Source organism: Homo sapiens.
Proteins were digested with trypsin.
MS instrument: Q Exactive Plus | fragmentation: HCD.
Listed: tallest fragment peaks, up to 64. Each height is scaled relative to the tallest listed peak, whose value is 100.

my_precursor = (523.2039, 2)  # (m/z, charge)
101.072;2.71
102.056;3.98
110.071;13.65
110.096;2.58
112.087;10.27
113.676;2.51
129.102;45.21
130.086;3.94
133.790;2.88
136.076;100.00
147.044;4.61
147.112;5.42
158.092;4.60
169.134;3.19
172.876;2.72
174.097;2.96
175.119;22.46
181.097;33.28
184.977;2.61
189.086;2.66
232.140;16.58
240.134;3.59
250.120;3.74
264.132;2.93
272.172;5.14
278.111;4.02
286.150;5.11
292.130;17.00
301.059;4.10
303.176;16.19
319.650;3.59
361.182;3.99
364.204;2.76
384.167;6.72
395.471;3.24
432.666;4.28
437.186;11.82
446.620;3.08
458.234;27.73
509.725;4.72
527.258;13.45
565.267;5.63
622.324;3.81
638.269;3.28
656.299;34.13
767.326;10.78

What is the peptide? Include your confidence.
YQES[Phospho]PEGR
Certainty: almost certain, 99%

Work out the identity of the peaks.
immonium Y	136.076
y6-H3PO4	656.299
y4	458.234
y1	175.119
b2	292.130
y2	232.140
y5-H3PO4	527.258
immonium R-NH3	112.087
y1-NH3	158.092
y7-H2O++	432.666
y3	361.182
immonium E	102.056
a2	264.132
immonium Q	101.072

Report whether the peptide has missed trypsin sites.
None present.

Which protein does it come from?
Nuclear body protein SP140 (SP140, Q13342), residues 288 to 295.

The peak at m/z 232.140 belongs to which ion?
The ion y2 accounts for m/z 232.140: the last 2 residues (GR), charge 1+.